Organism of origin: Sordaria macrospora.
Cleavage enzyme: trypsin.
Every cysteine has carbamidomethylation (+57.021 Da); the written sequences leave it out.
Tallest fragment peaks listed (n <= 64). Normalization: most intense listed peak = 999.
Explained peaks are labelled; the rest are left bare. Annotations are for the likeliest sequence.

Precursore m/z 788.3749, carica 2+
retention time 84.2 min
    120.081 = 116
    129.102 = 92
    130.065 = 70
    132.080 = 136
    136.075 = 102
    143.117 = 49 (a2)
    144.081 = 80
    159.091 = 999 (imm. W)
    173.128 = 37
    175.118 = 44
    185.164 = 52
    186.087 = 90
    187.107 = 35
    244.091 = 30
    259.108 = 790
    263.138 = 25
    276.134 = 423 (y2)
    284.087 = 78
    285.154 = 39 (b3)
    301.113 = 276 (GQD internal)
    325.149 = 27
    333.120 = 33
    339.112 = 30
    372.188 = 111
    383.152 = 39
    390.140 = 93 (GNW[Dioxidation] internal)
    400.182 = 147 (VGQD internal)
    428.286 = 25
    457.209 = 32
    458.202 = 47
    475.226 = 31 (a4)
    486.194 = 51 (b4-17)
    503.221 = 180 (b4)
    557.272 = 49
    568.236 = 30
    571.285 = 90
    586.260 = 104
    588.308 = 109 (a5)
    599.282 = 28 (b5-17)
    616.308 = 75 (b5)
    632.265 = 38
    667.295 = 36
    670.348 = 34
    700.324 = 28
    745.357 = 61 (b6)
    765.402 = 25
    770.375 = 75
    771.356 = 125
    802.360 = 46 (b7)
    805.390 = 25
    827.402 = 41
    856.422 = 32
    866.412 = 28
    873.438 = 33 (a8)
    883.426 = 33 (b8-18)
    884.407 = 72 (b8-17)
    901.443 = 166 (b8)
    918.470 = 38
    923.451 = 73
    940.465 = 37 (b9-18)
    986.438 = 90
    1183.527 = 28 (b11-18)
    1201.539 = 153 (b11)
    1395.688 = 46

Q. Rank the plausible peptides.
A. LGNW[Dioxidation]IEGVGQDVWA
Assignment confidence: 0.90
Close rivals: none

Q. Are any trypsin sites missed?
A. None were missed.

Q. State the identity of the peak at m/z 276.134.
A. m/z 276.134 is assigned as y2, that is, the last 2 residues (WA), charge 1+.

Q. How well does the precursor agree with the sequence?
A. m/z calculated: 788.3755. Resulting error: -0.8 ppm.

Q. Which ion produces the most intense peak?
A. m/z 159.091 represents imm. W, namely the immonium ion of tryptophan.